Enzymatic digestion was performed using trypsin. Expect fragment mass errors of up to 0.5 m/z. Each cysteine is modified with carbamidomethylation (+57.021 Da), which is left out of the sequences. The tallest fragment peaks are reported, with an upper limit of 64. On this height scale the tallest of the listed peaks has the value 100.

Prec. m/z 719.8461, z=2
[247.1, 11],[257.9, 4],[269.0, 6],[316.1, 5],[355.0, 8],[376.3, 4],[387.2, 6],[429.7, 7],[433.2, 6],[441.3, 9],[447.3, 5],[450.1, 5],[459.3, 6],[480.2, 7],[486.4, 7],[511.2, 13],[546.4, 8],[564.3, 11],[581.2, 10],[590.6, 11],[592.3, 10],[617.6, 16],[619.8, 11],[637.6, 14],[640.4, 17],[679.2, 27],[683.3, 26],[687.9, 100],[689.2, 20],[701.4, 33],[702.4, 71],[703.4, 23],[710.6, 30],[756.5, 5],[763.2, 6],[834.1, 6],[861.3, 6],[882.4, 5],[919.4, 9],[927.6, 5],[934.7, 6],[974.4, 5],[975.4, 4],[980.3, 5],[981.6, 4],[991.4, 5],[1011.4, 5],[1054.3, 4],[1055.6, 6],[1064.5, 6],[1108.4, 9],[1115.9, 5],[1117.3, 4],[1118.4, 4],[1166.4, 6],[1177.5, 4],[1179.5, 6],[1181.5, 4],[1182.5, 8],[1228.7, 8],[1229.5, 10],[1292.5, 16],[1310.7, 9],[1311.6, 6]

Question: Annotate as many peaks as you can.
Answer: 546.4 (y5) | 617.6 (y6) | 1181.5 (y11) | 1310.7 (y12) | 1108.4 (b10) | 1179.5 (b11) | 1292.5 (b12) | 701.4 (y7-NH3) | 441.3 (b4-H2O or y4-H2O) | 710.6 (precursor-H2O 2+) | 1311.6 (y12 isotope)

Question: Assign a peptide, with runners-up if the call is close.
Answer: KENSM(+15.99)DTASQAIK (confidence 99%)

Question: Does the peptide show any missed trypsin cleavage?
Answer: n = 1; after K1.